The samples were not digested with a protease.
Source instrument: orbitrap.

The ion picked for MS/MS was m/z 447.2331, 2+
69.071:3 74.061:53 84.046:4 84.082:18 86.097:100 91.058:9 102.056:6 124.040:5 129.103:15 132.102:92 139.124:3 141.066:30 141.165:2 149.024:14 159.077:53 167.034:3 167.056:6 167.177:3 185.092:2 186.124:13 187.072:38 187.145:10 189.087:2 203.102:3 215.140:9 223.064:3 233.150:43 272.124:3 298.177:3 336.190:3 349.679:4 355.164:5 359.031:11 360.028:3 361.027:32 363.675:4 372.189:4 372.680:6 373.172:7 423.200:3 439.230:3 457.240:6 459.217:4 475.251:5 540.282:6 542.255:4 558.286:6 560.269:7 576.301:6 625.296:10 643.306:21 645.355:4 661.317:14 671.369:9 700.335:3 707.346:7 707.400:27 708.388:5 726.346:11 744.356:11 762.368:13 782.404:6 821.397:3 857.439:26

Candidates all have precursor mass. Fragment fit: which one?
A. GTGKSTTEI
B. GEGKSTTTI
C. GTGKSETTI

Best fit: B
The matched b and y ions number 3 for A, 9 for B and 6 for C.

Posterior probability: 0.99
Interpreted peaks:
74.06  immonium T
84.05  immonium E-H2O
84.08  immonium K-NH3
86.10  immonium L/I
102.06  immonium E
132.10  y1
159.08  a2
185.09  int. TT-H2O
186.12  int. GK
187.07  b2
189.09  int. ST
203.10  int. TT
215.14  y2-H2O
233.15  y2
272.12  b6-NH3²⁺
355.16  b4-NH3
372.19  b4
372.68  b8-H2O²⁺
373.17  b8-NH3²⁺
459.22  b5
542.26  b6-H2O
560.27  b6
643.31  b7-H2O
661.32  b7
707.40  y7
744.36  b8-H2O
762.37  b8